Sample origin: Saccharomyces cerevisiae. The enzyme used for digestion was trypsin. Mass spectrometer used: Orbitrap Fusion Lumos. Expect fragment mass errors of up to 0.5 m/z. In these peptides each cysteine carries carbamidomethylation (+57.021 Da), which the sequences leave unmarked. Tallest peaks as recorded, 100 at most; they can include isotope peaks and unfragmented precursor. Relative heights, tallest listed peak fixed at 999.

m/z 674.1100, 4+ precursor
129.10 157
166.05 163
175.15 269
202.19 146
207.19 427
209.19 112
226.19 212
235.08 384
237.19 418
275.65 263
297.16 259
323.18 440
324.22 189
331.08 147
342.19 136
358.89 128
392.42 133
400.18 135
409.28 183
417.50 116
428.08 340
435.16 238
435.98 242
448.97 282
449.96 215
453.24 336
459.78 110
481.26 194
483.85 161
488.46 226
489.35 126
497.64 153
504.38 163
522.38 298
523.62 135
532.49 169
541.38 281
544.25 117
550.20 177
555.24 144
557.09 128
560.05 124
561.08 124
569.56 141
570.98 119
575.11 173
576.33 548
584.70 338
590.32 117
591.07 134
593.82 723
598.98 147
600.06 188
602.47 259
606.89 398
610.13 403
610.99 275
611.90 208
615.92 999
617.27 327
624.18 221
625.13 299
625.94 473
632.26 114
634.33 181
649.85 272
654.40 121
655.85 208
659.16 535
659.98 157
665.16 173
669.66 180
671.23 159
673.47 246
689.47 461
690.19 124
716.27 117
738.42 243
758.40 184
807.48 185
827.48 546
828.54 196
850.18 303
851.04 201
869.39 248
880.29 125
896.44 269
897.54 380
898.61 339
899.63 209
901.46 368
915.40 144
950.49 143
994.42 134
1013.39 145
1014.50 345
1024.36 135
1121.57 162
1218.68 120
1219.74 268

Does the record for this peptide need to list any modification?
Yes, it is modified: phosphorylation on S17.

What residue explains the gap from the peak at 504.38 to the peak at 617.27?
They sit 112.89 apart, and that matches leucine or isoleucine (L/I) (residue mass 113.08).

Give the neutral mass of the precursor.
2692.411 Da; that is (m/z − 1.00728) times 4.

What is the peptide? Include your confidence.
RAPKPPSYPSPAQPPKS[Phospho]PLLNNTR
Probability correct: 0.99
Runners-up: none in contention

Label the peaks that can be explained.
m/z 129.10: a1
m/z 175.15: y1
m/z 275.65: b5++
m/z 297.16: a3
m/z 453.24: b4
m/z 504.38: y4
m/z 541.38: b10++
m/z 550.20: b5
m/z 617.27: y5
m/z 659.16: y11++
m/z 689.47: b13++
m/z 827.48: y7
m/z 828.54: y7 isotope
m/z 896.44: y8-H3PO4
m/z 897.54: b8
m/z 994.42: y8 or b9
m/z 1218.68: y11-H3PO4
m/z 1219.74: y10

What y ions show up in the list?
y1, y4, y5, y7, y10 and y11.

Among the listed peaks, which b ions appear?
b4, b5, b8, b10 and b13.

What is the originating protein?
BEM1-interacting protein 2 (BOI2, P39969), residues 441 to 464.